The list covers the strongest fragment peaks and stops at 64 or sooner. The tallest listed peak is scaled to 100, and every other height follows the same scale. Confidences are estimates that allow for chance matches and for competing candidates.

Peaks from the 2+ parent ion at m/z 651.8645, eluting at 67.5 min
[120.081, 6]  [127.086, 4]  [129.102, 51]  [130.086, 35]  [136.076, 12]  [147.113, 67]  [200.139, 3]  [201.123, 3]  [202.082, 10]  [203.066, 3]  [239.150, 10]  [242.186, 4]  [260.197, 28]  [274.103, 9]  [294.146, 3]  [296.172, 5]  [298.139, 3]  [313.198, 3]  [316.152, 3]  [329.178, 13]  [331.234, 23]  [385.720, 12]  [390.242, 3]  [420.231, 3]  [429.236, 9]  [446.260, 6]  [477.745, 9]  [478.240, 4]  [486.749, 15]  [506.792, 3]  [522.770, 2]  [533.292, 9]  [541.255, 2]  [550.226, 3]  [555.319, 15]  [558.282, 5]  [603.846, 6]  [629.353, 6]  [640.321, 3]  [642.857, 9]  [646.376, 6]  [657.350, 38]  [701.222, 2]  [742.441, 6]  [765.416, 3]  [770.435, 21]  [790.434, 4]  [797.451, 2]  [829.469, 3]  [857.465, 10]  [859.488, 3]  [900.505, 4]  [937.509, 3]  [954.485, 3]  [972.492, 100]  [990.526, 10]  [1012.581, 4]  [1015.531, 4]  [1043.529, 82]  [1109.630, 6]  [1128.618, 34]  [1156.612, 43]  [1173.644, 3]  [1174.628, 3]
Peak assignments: 972.492 (b8) | 1043.529 (b9) | 147.113 (y1) | 129.102 (a1) | 1156.612 (b10) | 657.350 (b5) | 130.086 (y1-NH3) | 1128.618 (y10-H2O) | 260.197 (y2) | 331.234 (y3) | 770.435 (b6) | 486.749 (b8++) | 329.178 (b5++) | 385.720 (b6++) | 857.465 (b7) | 990.526 (y9) | 642.857 (parent-H2O++) | 477.745 (b8-H2O++) | 533.292 (y5) | 274.103 (int(SDA)) | 429.236 (b7++) | 742.441 (a6) | 646.376 (y6) | 446.260 (y4) | 629.353 (y6-NH3) | 558.282 (b4) | 296.172 (b2-NH3) | 478.240 (b8-NH3++) | 1015.531 (a9) | 242.186 (y2-H2O) | 859.488 (y8) | 201.123 (int(LS)) | 313.198 (b2) | 420.231 (b7-H2O++) | 203.066 (int(SD)) | 640.321 (b5-NH3) | 316.152 (int(LSD)) | 954.485 (b8-H2O) | 298.139 (int(LSD-H2O)) | 829.469 (a7) | 541.255 (b4-NH3)
Possible peptides:
#1 (cam)-VRMNVLSDALK - 0.65

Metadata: organism=Trichoplusia ni. Sample details: strain: High Five cells; material: purified recombinant human UBR4/KCMF1/CALM1 complex with copurified insect proteins; extract: HisTrap affinity and size-exclusion purification. Digestion: trypsin. Spectra were acquired by HCD fragmentation; the instrument was Orbitrap Exploris 480.